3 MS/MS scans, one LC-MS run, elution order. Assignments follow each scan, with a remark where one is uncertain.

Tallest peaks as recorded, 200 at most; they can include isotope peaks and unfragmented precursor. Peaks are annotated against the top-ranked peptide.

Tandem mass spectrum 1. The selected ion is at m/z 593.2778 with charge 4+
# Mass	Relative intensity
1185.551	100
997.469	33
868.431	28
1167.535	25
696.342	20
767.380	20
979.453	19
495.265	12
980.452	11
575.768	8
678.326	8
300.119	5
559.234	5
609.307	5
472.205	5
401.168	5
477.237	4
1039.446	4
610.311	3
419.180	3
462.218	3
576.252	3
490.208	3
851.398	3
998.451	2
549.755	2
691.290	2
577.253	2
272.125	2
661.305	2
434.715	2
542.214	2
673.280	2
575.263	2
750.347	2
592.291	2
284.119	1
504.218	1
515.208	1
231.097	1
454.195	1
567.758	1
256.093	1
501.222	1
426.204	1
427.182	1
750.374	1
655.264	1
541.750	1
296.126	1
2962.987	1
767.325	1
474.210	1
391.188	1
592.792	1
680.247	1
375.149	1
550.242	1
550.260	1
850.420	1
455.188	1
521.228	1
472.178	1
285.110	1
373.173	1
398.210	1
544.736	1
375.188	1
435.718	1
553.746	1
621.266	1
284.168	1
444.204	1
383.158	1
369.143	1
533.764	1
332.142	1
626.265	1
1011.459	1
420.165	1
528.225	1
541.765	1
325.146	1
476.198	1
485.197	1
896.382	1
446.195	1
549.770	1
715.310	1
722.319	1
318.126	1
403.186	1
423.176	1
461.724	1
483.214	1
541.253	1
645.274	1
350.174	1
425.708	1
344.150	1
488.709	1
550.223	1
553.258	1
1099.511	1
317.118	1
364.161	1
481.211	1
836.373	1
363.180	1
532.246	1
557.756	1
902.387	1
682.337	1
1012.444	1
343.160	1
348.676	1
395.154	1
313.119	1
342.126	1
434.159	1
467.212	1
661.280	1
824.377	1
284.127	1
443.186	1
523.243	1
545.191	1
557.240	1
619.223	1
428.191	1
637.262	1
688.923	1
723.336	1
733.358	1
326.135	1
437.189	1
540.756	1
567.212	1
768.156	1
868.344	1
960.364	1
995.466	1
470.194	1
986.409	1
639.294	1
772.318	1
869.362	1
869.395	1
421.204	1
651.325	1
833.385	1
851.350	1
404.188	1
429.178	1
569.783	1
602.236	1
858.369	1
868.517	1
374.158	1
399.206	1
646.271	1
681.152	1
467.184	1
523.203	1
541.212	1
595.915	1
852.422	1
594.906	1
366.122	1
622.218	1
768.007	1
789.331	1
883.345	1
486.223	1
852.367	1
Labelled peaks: nothing assigned
Plausible peptides: not identified

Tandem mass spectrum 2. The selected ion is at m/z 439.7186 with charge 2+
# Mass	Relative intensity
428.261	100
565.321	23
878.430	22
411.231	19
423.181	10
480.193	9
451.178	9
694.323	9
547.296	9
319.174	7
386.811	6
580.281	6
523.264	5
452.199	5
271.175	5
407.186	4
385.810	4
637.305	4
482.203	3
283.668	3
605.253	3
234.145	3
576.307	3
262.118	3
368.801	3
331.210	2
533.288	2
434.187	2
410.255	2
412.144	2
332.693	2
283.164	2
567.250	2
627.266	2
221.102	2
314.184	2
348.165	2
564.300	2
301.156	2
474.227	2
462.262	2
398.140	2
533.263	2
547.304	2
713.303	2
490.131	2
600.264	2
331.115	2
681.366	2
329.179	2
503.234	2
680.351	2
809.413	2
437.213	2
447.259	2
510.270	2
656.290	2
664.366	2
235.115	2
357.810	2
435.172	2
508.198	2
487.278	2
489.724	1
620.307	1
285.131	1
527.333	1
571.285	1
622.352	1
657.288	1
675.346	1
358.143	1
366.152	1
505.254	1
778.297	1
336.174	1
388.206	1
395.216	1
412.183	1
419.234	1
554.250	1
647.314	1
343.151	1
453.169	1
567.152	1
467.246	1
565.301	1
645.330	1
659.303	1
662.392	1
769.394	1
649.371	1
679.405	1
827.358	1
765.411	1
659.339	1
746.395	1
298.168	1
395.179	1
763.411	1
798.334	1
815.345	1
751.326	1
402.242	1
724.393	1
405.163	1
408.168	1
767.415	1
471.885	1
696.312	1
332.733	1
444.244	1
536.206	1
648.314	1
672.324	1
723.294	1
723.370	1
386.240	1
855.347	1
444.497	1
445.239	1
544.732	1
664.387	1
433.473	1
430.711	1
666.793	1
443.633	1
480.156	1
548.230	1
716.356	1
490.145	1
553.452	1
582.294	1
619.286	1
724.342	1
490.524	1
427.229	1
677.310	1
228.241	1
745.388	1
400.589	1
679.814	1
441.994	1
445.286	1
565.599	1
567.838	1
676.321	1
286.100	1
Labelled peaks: {"331.210": "y3", "428.261": "y4", "565.321": "y5", "283.164": "y5(2+)", "664.387": "y6", "332.693": "y6(2+)", "451.178": "b4", "548.230": "b5", "605.253": "b6", "314.184": "y3-17", "411.231": "y4-17", "423.181": "a4", "430.711": "parent-18(2+)", "878.430": "parent"}
Plausible peptides:
#1 C(pyrocam)AVHPGVR (moderate, 65%)

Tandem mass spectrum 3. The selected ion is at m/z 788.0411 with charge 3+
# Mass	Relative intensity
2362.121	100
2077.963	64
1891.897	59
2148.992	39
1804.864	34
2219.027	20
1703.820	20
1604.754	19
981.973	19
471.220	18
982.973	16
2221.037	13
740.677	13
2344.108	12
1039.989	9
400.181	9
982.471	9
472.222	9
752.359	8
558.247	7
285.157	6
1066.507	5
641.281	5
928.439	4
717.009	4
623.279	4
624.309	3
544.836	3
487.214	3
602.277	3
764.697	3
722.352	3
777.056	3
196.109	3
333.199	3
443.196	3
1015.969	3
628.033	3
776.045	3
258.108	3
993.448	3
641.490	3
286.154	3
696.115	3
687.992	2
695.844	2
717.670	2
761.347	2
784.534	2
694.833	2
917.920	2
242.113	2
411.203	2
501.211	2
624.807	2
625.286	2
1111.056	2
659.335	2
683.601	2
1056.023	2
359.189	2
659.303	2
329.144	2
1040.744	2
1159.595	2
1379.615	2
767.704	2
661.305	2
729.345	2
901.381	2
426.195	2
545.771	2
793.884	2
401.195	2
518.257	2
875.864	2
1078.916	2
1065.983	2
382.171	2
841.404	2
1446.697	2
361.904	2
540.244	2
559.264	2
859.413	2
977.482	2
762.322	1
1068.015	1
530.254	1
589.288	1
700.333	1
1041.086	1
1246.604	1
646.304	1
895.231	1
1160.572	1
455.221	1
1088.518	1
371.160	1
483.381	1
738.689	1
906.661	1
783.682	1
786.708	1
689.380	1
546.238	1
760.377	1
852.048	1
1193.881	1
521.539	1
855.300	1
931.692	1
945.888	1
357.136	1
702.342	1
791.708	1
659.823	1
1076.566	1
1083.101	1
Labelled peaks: {"518.257": "y5", "589.288": "y6", "1088.518": "y10", "1246.604": "y12", "659.335": "y13(2+)", "694.833": "y14(2+)", "752.359": "y15(2+)", "1604.754": "y16", "1703.820": "y17", "1804.864": "y18", "1891.897": "y19", "981.973": "y20(2+)", "2077.963": "y21", "2148.992": "y22", "717.009": "y22(3+)", "285.157": "b4", "400.181": "b5", "471.220": "b6", "558.247": "b7", "659.303": "b8", "859.413": "b10", "1015.969": "b22(2+)", "793.884": "y16-18(2+)", "1065.983": "y22-18(2+)", "1066.507": "y22-17(2+)", "196.109": "b3-18", "382.171": "b5-18", "540.244": "b7-18", "641.281": "b8-18", "841.404": "b10-18", "530.254": "a7", "2362.121": "parent", "258.108": "int(AAD)", "329.144": "int(AAAD)", "472.222": "b6+i", "982.471": "y20(2+)+i", "982.973": "y20(2+)+2i"}
Plausible peptides:
#1 AAAADASTVTDAASAK(cam)DQAAADANK (moderate, 65%)

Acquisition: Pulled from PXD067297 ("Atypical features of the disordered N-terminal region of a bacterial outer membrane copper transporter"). organism=Caulobacter vibrioides NA1000. Sample details: strain: NA1000; medium: PYE. Proteins were digested with trypsin. Instrument | timsTOF Pro.